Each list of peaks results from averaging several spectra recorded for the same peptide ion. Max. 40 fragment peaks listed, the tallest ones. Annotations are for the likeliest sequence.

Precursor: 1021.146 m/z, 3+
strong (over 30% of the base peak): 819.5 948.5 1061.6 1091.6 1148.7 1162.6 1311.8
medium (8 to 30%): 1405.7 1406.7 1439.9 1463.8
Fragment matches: y7 at 819.5, y8 +E at 948.5, y9 +I at 1061.6, y10 +T at 1162.6, y12 +GW at 1405.7, b11 at 1091.6, b12 +G at 1148.7, b13 +Y at 1311.8, b14 +Q at 1439.9, y12 isotope at 1406.7
First choice: ILVAGSHADNLGYQC(cam)GGWTIEWQGDTGR (fairly high, 90%)
Calculated monoisotopic mass: 3060.4148 Da; Matched intensity: 97%; Cleavages seen: 9 of 27; Residues the ladder does not order: I1-L11, C15-G16, G17-W18, W22-R28

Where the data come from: Source organism: Zea mays. The fragmentation method was HCD. Fragment m/z values are accurate only to about 0.5.